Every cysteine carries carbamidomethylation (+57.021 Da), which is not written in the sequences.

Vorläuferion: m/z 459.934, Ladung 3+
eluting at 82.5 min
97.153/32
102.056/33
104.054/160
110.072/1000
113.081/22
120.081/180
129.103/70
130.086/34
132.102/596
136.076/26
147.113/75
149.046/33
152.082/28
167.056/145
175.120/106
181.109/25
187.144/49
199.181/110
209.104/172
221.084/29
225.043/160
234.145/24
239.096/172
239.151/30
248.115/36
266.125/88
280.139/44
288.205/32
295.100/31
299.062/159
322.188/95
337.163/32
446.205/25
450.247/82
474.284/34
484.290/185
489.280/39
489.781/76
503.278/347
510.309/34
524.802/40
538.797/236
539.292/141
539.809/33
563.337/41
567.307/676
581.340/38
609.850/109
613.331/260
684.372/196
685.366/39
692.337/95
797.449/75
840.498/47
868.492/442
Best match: VRIDEALAHAGLI - 0.99
Modified residues: none
Molecular formula: C61H104N18O18
Calculated mass: 1376.7776 Da
Explained intensity: 65%
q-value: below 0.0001
From protein: 4-hydroxy-tetrahydrodipicolinate synthase (dapA, A1AZX2)
Position in protein: 279-291
Protein's organism: Paracoccus denitrificans
Interpreted peaks: imm. E (102.056), imm. H (110.072), y1 (132.102), internal AH-CO (181.109), internal AH (209.104), b2-NH3 (239.151), internal HAG (266.125), internal AHA (280.139), internal LAH (322.188), internal AHAG (337.163), b4 (484.290), b9(2+) (503.278), y5 (510.309), b10(2+) (538.797), b11(2+) (567.307), y6 (581.340), b5 (613.331), b6 (684.372), b7 (797.449), a8 (840.498), b8 (868.492)

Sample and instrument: The material is from Paracoccus denitrificans PD1222. Recorded for this sample: strain: PD1222; material: cells; time: mid-exponential phase; extract: SDS lysate, tryptic peptides (SP3). Proteins were subjected to digestion with trypsin. Tandem mass spectra were obtained on Q Exactive.